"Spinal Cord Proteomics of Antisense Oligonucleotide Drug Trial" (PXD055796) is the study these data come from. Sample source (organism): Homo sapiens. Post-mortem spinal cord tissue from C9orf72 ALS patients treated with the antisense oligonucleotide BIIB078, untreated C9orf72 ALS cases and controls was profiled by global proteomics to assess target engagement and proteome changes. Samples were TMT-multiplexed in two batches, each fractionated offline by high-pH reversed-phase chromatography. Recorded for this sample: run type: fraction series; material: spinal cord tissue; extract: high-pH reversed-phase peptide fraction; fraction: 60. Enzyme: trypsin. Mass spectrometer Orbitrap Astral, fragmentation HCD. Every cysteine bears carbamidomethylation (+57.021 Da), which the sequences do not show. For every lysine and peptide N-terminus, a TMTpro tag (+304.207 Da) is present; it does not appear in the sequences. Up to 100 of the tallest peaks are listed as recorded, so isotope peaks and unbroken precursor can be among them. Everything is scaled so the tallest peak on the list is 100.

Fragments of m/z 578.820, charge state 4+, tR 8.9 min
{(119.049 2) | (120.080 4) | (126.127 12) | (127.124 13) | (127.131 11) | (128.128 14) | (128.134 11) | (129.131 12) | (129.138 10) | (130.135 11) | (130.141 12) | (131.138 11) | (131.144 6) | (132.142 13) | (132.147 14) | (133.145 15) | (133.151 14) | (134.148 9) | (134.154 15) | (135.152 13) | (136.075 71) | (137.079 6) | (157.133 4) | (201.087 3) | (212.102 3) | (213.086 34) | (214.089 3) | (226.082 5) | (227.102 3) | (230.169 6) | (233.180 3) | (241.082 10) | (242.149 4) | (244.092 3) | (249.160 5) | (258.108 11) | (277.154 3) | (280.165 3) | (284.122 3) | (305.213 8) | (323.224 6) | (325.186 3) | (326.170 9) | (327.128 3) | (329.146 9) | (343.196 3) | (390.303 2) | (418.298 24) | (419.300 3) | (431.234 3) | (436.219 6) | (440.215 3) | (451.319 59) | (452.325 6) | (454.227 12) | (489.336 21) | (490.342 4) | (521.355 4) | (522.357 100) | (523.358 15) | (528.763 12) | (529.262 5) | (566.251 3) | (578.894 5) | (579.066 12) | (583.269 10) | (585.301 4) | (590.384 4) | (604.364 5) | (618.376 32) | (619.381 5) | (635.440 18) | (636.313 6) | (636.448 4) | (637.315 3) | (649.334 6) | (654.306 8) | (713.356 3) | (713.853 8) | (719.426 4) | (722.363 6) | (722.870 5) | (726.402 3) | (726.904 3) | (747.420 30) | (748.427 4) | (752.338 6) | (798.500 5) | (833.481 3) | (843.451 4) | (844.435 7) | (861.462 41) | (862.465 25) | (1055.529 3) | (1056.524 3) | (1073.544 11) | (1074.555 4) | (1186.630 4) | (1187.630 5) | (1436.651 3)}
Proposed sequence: LAEENPDLQEAYIAK
ID confidence: firm, 99%
Mods: only the fixed ones
Calculated mass: 2311.2557 Da
Explained intensity: 85%
Bond coverage: 11 of 14
Source protein: Ganglioside-induced differentiation-associated protein 1 (GDAP1, Q8TB36)
Position in protein: 174-188
Neutral mass: 2311.251 Da
Order not fixed by the main ion series: P6-D7, Q9-A11
Matched peaks: y1 = 451.319 | y2 = 522.357 | y3 = 635.440 | y4 = 798.500 | y10^2 = 726.402 | b1 = 418.298 | b2 = 489.336 | b3 = 618.376 | b4 = 747.420 | b5 = 861.462 | b7 = 1073.544 | b8 = 1186.630 | b5-H2O = 843.451 | b5-NH3 = 844.435 | b7-H2O = 1055.529 | b7-NH3 = 1056.524 | a1 = 390.303 | a3 = 590.384 | a4 = 719.426 | internal AE = 201.087 | internal NP = 212.102 | internal PD = 213.086 | internal EN-H2O = 226.082 | internal LQ = 242.149 | internal EN = 244.092 | internal YI-CO = 249.160 | internal QE = 258.108 | internal YI = 277.154 | internal PDL = 326.170 | internal NPD = 327.128 | internal QEA = 329.146 | internal NPDL = 440.215 | internal PDLQ = 454.227 | internal PDLQE = 583.269 | internal PDLQEA = 654.306 | imm(Y) = 136.075 | whole tag = 305.213 | reporter ion = 126.127 | reporter ion = 127.124 | reporter ion = 127.131 | reporter ion = 128.128 | reporter ion = 128.134 | reporter ion = 129.131 | reporter ion = 129.138 | reporter ion = 130.135 | reporter ion = 130.141 | reporter ion = 131.138 | reporter ion = 131.144 | reporter ion = 132.142 | reporter ion = 132.147 | reporter ion = 133.145 | reporter ion = 133.151 | reporter ion = 134.148 | reporter ion = 134.154 | reporter ion = 135.152 | imm(Y) iso1 = 137.079 | internal PD iso1 = 214.089 | b1 iso1 = 419.300 | y1 iso1 = 452.325 | b2 iso1 = 490.342 | y2 iso1 = 523.358 | b3 iso1 = 619.381 | y3 iso1 = 636.448 | y10^2 iso1 = 726.904 | b4 iso1 = 748.427 | b5 iso1 = 862.465 | b7 iso1 = 1074.555 | b8 iso1 = 1187.630